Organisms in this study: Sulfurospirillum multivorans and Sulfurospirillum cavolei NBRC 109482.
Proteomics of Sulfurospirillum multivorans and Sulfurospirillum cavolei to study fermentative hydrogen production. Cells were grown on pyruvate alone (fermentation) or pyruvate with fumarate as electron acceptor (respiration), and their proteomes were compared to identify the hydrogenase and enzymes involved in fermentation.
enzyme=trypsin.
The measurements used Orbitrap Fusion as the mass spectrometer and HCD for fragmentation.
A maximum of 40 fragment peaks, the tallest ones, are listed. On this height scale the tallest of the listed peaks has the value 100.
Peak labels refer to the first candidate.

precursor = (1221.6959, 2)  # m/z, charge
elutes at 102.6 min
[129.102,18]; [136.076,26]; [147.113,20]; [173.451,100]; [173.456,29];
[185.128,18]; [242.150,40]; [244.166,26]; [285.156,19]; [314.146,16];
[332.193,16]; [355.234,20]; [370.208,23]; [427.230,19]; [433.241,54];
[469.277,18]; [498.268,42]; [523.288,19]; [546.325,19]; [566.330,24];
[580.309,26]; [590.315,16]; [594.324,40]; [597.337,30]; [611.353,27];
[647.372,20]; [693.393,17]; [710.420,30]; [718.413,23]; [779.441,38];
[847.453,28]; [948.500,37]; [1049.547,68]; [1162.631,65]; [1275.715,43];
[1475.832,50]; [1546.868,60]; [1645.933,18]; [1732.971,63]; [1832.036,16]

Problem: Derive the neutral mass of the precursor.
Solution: 2441.377 Da, calculated as (m/z − 1.00728) × 2.

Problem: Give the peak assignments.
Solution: 147.113 y(1); 332.193 y(3); 433.241 y(4); 546.325 y(5); 647.372 y(6); 718.413 y(7); 847.453 y(8); 948.500 y(9); 1049.547 y(10); 1162.631 y(11); 1275.715 y(12); 1475.832 y(14); 1546.868 y(15); 1645.933 y(16); 1732.971 y(17); 1832.036 y(18); 185.128 b(2); 611.353 b(6); 710.420 b(7); 129.102 y(1)-H2O; 523.288 b(5)-NH3; 594.324 b(6)-NH3; 693.393 b(7)-NH3; 779.441 b(8)-H2O; 242.150 internal LQ; 285.156 internal NAV; 314.146 internal QNA; 427.230 internal ALQN

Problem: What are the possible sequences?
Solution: IALQNAVSVASLLLTTEATITNAK (secure, 99%)

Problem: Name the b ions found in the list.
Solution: b2, b6 and b7.

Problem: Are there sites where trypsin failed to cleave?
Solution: Count: 0.

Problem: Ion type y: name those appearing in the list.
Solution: y1, y3, y4, y5, y6, y7, y8, y9, y10, y11, y12, y14, y15, y16, y17 and y18.